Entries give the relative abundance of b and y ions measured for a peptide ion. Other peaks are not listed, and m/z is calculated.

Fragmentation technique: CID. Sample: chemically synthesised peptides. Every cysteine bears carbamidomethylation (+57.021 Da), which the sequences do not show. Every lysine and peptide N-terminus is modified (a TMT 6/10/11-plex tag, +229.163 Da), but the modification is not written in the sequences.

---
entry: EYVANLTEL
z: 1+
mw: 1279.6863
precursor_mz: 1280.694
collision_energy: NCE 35
peaks:
- [1149.599, 999, "b8"]
- [1020.556, 589, "b7"]
- [922.488, 20, "y8"]
- [919.509, 999, "b6"]
- [806.425, 829, "b5"]
- [692.382, 410, "b4"]
- [621.345, 440, "b3"]
- [522.276, 270, "b2"]
- [359.213, 30, "b1"]

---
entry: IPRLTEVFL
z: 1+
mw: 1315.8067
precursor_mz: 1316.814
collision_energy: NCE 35
peaks:
- [1185.719, 470, "b8"]
- [1038.651, 230, "b7"]
- [974.567, 679, "y8"]
- [939.582, 999, "b6"]
- [877.514, 20, "y7"]
- [810.540, 100, "b5"]
- [721.413, 20, "y6"]
- [709.492, 50, "b4"]
- [596.408, 120, "b3"]

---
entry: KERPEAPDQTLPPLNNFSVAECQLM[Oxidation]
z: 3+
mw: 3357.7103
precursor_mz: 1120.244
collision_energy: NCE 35
peaks:
- [1977.941, 10, "y17"]
- [1748.835, 10, "y15"]
- [1723.974, 20, "b11"]
- [1635.750, 420, "y14"]
- [1597.339, 40, "b24(2+)"]
- [1540.797, 70, "b23(2+)"]
- [1538.698, 30, "y13"]
- [1476.768, 20, "b22(2+)"]
- [1396.753, 130, "b21(2+)"]
- [1381.784, 30, "b8"]
- [1332.231, 120, "b20(2+)"]
- [1328.561, 20, "y11"]
- [1296.713, 170, "b19(2+)"]
- [1247.179, 40, "b18(2+)"]
- [1214.518, 20, "y10"]
- [1203.663, 130, "b17(2+)"]
- [1169.704, 10, "b6"]
- [1130.129, 40, "b16(2+)"]
- [1100.475, 20, "y9"]
- [1098.667, 90, "b5"]
- [1073.107, 80, "b15(2+)"]
- [1016.086, 150, "b14(2+)"]
- [969.625, 20, "b4"]
- [959.544, 20, "b13(2+)"]
- [953.407, 50, "y8"]
- [911.017, 50, "b12(2+)"]
- [872.572, 20, "b3"]
- [866.375, 20, "y7"]
- [862.491, 999, "b11(2+)"]
- [805.949, 250, "b10(2+)"]
- [767.306, 30, "y6"]
- [755.425, 60, "b9(2+)"]
- [716.471, 20, "b2"]
- [691.396, 360, "b8(2+)"]
- [587.428, 30, "b1"]
- [585.356, 40, "b6(2+)"]
- [567.227, 20, "y4"]
- [549.837, 40, "b5(2+)"]